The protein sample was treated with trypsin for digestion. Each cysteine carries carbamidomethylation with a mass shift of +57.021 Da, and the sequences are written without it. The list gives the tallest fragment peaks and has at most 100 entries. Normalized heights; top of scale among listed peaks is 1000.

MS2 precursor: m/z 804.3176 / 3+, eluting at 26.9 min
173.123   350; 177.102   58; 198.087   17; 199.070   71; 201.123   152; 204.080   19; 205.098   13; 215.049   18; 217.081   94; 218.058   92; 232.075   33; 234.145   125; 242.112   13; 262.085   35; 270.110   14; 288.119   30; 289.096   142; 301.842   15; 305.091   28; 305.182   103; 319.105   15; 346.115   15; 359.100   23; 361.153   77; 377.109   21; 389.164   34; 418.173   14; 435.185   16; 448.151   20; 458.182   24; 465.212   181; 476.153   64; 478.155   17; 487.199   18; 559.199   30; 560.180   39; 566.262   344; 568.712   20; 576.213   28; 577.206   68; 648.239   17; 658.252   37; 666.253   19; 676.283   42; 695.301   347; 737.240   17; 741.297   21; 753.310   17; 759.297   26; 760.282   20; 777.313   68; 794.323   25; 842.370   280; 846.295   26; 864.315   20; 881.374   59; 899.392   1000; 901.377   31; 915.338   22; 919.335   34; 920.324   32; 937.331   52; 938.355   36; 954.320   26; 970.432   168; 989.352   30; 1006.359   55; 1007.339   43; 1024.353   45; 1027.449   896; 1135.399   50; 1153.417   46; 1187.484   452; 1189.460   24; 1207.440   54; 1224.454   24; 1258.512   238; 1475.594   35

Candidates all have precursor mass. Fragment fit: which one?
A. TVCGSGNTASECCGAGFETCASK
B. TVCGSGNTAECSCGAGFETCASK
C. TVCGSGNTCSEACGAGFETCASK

Pick C, TVCGSGNTCSEACGAGFETCASK. Match counts for b and y ions: 16 for A, 16 for B and 18 for C.

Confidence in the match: very strong
Fragment assignments:
234.145,y2+
305.182,y3+
465.212,y4+
566.262,y5+
695.301,y6+
842.370,y7+
899.392,y8+
970.432,y9+
1027.449,y10+
1187.484,y11+
1258.512,y12+
201.123,b2+
361.153,b3+
418.173,b4+
676.283,b7+
777.313,b8+
1153.417,b11+
1224.454,b12+
881.374,y8-H2O+
487.199,b5-H2O+
658.252,b7-H2O+
759.297,b8-H2O+
760.282,b8-NH3+
919.335,b9-H2O+
920.324,b9-NH3+
1006.359,b10-H2O+
1007.339,b10-NH3+
1135.399,b11-H2O+
1207.440,b12-NH3+
177.102,internal GF-CO
199.070,internal SE-H2O
204.080,internal AC-CO
205.098,internal GF
217.081,internal SE
218.058,internal CG
232.075,internal AC
262.085,internal TC
270.110,internal SEA-H2O
288.119,internal SEA
289.096,internal ACG
305.091,internal CGS
319.105,internal CAS
346.115,internal CGAG
359.100,internal CSE-H2O
377.109,internal CSE
435.185,internal GFET
448.151,internal CSEA